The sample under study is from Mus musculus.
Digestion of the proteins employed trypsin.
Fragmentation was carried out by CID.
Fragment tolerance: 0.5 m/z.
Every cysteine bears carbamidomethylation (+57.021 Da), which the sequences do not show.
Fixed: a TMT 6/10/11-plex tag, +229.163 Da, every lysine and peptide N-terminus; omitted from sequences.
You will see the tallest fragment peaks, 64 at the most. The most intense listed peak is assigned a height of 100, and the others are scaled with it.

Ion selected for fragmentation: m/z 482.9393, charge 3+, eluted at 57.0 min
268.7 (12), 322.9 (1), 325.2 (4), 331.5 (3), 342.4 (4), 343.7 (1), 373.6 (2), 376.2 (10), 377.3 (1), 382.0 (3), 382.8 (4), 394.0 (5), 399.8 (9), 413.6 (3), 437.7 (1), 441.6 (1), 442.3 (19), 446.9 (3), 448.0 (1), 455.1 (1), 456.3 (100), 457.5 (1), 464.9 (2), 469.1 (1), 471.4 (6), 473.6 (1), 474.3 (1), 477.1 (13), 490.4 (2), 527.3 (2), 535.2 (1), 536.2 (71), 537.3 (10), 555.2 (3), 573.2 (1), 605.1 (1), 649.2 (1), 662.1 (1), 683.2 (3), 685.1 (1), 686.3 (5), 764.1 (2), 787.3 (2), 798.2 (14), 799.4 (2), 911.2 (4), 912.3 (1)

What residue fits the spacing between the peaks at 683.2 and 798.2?
The spacing comes out at 115.0. That corresponds to aspartate (D), residue mass 115.0.

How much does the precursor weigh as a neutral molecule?
Evaluating 3 × (m/z − 1.00728) gives 1445.796 Da.

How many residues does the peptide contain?
The peptide has 8 residues.

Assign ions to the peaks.
376.2: y1 +K
536.2: y2 +C
268.7: y2^2
325.2: y3^2 +I
382.8: y4^2 +D
442.3: b2 +DP
555.2: b3 +L
683.2: b4 +Q
798.2: b5 +D
399.8: b5^2
911.2: b6 +I
456.3: b6^2
477.1: p-H2O^3
377.3: y1+i
537.3: y2+i
799.4: b5+i
912.3: b6+i

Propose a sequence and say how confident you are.
DPLQDICK 99%

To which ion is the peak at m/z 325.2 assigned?
It is y3^2 at m/z 325.2: the last 3 residues (ICK), charge 2+.

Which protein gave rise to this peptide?
Glucose 1,6-bisphosphate synthase (Pgm2l1, Q8CAA7), residues 230 to 237.

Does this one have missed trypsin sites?
Count: 0.

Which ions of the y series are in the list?
y1, y2, y3 and y4.